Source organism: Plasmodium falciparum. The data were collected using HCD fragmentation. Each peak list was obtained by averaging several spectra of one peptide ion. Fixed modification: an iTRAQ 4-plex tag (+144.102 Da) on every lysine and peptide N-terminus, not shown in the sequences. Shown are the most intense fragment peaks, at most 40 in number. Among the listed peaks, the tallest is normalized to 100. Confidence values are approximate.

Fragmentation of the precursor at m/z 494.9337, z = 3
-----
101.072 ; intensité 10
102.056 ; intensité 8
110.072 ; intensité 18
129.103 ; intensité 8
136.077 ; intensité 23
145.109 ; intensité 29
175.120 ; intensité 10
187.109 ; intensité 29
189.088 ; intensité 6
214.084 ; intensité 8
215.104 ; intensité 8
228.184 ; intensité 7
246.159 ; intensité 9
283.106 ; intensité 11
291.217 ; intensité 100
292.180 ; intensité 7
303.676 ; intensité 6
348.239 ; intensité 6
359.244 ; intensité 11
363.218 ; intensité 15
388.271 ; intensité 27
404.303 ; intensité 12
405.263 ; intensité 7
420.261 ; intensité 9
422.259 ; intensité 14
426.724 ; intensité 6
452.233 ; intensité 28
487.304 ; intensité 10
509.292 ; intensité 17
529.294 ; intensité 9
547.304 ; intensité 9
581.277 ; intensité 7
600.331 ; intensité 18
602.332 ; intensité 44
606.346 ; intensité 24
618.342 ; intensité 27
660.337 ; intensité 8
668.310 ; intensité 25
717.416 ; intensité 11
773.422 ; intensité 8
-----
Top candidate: TIQDFQPSMK
Match confidence: high, 99%
Formula: C60[13C]6H107N15[15N]2O19S
Share of listed intensity explained: 42%
Marked peaks:
291.217: y1
602.332: b4
145.109: cleaved tag
606.346: y4
509.292: y3
422.259: y2
359.244: b2
487.304: b3
101.072: imm Q
246.159: b1
303.676: y4(2+)